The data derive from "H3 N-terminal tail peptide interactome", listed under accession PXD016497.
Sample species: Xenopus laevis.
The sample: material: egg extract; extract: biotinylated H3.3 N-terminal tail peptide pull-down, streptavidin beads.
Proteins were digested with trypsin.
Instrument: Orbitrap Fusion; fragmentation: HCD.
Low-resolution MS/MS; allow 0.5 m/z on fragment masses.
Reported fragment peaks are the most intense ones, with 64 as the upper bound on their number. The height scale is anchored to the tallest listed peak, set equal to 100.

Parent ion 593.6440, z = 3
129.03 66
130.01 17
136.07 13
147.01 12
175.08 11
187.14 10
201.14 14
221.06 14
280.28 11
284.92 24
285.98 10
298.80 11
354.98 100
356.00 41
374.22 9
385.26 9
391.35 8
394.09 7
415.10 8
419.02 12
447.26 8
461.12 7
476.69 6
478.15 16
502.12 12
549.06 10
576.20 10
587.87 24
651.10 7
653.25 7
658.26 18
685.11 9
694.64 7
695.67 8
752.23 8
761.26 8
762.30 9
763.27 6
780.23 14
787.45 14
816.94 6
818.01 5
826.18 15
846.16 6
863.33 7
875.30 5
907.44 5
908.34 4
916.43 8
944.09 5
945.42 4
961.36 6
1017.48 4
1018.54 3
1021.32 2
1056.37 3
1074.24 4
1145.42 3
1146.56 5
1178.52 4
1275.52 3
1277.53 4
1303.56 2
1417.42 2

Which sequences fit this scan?
- KFDLEETEEGVKNLK	99%

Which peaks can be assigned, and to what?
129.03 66 y1-H2O
130.01 17 ?
136.07 13 ?
147.01 12 y1
175.08 11 ?
187.14 10 ?
201.14 14 ?
221.06 14 ?
280.28 11 ?
284.92 24 ?
285.98 10 ?
298.80 11 ?
354.98 100 ?
356.00 41 ?
374.22 9 y3
385.26 9 y7-H2O++
391.35 8 b3
394.09 7 y7++
415.10 8 ?
419.02 12 ?
447.26 8 ?
461.12 7 ?
476.69 6 ?
478.15 16 ?
502.12 12 y4 or y13+++
549.06 10 ?
576.20 10 ?
587.87 24 precursor-H2O+++
651.10 7 ?
653.25 7 ?
658.26 18 y6
685.11 9 ?
694.64 7 ?
695.67 8 ?
752.23 8 y13++
761.26 8 ?
762.30 9 b6
763.27 6 ?
780.23 14 ?
787.45 14 y7
816.94 6 ?
818.01 5 ?
826.18 15 y14++
846.16 6 ?
863.33 7 b7
875.30 5 ?
907.44 5 ?
908.34 4 ?
916.43 8 y8
944.09 5 ?
945.42 4 ?
961.36 6 ?
1017.48 4 y9
1018.54 3 y9 13C
1021.32 2 ?
1056.37 3 ?
1074.24 4 ?
1145.42 3 ?
1146.56 5 y10
1178.52 4 b10
1275.52 3 y11
1277.53 4 b11
1303.56 2 ?
1417.42 2 ?

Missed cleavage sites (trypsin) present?
Yes, 2: after K1 and K12.